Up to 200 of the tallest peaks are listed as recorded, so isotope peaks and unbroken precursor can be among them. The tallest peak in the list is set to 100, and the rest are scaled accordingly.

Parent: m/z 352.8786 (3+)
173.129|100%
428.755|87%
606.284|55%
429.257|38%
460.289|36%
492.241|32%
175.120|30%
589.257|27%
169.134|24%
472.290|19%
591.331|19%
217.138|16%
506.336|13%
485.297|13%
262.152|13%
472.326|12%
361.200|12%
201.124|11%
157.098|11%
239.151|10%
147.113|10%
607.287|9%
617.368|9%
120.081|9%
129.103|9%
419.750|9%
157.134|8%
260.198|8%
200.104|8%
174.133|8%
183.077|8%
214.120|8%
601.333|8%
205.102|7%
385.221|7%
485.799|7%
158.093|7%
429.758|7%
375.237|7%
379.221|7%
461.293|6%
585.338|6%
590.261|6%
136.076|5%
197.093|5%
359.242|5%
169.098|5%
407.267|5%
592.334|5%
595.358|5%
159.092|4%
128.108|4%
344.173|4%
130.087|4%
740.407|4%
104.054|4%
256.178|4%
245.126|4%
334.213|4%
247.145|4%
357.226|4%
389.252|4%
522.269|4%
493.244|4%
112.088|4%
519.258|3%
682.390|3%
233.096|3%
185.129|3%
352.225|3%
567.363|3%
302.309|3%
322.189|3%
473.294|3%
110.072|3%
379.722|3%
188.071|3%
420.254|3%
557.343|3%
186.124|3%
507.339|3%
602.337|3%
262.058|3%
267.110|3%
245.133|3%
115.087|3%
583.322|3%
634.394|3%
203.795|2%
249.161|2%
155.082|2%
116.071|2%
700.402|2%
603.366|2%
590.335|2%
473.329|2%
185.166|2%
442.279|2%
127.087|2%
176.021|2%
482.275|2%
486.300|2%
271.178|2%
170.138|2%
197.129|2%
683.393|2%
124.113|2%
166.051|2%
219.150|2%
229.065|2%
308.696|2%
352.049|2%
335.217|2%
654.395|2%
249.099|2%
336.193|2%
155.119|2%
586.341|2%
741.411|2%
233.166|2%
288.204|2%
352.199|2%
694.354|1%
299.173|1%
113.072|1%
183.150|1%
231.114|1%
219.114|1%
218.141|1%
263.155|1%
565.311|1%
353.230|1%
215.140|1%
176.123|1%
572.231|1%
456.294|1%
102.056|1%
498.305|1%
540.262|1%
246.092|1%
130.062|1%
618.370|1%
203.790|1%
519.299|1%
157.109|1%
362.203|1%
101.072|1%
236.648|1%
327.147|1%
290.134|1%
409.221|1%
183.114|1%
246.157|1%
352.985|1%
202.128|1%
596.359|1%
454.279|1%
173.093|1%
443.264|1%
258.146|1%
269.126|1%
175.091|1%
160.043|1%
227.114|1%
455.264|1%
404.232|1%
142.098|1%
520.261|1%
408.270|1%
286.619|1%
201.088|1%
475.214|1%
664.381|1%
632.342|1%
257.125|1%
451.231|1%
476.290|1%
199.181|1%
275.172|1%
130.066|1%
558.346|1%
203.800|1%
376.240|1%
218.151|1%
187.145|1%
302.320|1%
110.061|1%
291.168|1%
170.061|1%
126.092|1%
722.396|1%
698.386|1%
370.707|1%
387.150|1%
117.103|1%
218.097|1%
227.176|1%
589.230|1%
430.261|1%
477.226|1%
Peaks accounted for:
- 102.06: imm(E)
- 112.09: imm(R-NH3)
- 157.11: y1-H2O
- 158.09: y1-NH3
- 173.13: a2
- 174.13: a2 isotope
- 175.12: y1
- 176.12: y1 isotope
- 183.11: b2-H2O
- 201.12: b2
- 202.13: b2 isotope
- 236.65: y4(2+)
- 245.13: y2-NH3
- 262.15: y2
- 263.16: y2 isotope
- 357.23: y3-H2O
- 370.71: y6-NH3(2+)
- 375.24: y3
- 376.24: y3 isotope
- 379.22: y6(2+)
- 379.72: y6(2+) isotope
- 385.22: internal VRE
- 419.75: y7-H2O(2+)
- 420.25: y7-H2O(2+) isotope
- 428.76: y7(2+)
- 429.26: y7(2+) isotope
- 429.76: y7(2+) 2nd isotope
- 430.26: y7(2+) 3rd isotope
- 454.28: y4-H2O
- 455.26: y4-NH3
- 456.29: b4
- 472.29: y4
- 473.29: y4 isotope
- 476.29: y8-H2O(2+)
- 482.28: internal VREP
- 485.30: y8(2+)
- 485.80: y8(2+) isotope
- 486.30: y8(2+) 2nd isotope
- 498.31: internal LVRE
- 557.34: a5
- 558.35: a5 isotope
- 583.32: y5-H2O
- 585.34: b5
- 586.34: b5 isotope
- 601.33: y5
- 602.34: y5 isotope
- 654.40: a6
- 664.38: b6-H2O
- 682.39: b6
- 683.39: b6 isotope
- 740.41: y6-NH3
- 741.41: y6-NH3 isotope
Candidates, best first:
1. SLVREPLSR | secure
Precursor mass error: +4.9 ppm; Explained intensity: 42%; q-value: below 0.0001; Protein's organism: Bos taurus; Neutral mass: 1055.614 Da; Stretches of unproven order: none

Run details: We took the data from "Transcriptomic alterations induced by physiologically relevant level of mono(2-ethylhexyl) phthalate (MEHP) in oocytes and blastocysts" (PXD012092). Sample: Bos taurus. Recorded for this sample: material: in vitro matured oocytes (pool of 200). Digest: trypsin. The experiment used Q Exactive as its mass spectrometer.